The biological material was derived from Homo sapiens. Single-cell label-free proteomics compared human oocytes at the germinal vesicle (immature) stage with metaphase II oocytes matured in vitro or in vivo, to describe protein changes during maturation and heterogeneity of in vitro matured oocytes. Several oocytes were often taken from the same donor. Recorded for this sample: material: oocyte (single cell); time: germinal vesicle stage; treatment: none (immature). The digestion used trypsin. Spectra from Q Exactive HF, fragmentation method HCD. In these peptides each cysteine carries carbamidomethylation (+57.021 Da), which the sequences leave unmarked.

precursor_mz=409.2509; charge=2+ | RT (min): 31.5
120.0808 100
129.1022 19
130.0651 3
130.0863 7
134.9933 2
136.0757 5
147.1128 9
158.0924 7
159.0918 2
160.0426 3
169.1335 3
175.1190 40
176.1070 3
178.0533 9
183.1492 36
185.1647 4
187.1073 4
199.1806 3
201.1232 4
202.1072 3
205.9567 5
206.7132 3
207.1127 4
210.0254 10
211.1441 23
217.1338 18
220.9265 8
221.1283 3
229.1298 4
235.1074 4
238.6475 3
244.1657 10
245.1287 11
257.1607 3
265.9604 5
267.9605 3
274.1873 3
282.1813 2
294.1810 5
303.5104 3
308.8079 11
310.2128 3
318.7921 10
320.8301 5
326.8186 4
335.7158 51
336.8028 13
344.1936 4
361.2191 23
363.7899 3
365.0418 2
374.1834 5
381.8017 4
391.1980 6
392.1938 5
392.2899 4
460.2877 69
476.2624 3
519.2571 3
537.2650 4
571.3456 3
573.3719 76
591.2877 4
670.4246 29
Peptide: FPLVSVR
Estimated probability: 99%
Chemical formula: C39H64N10O9 | Intensity explained: 67% | Cleavages seen: 6 of 6 | From protein: FAD synthase (FLAD1, Q8NFF5) | Protein's organism: Homo sapiens | Stretches of unproven order: none
Assignments:
120.0808 100 Imm-F
129.1022 19 none
130.0651 3 none
130.0863 7 none
134.9933 2 none
136.0757 5 none
147.1128 9 none
158.0924 7 y1-NH3
159.0918 2 none
160.0426 3 none
169.1335 3 none
175.1190 40 y1
176.1070 3 none
178.0533 9 none
183.1492 36 int. PL-CO
185.1647 4 none
187.1073 4 int. VS
199.1806 3 none
201.1232 4 none
202.1072 3 none
205.9567 5 none
206.7132 3 none
207.1127 4 none
210.0254 10 none
211.1441 23 int. PL
217.1338 18 a2
220.9265 8 none
221.1283 3 none
229.1298 4 none
235.1074 4 none
238.6475 3 none
244.1657 10 none
245.1287 11 b2
257.1607 3 y2-NH3
265.9604 5 none
267.9605 3 none
274.1873 3 y2
282.1813 2 none
294.1810 5 none
303.5104 3 none
308.8079 11 none
310.2128 3 int. PLV
318.7921 10 none
320.8301 5 none
326.8186 4 none
335.7158 51 y6++
336.8028 13 none
344.1936 4 y3-NH3
361.2191 23 y3
363.7899 3 none
365.0418 2 none
374.1834 5 none
381.8017 4 none
391.1980 6 none
392.1938 5 none
392.2899 4 none
460.2877 69 y4
476.2624 3 none
519.2571 3 none
537.2650 4 none
571.3456 3 none
573.3719 76 y5
591.2877 4 none
670.4246 29 y6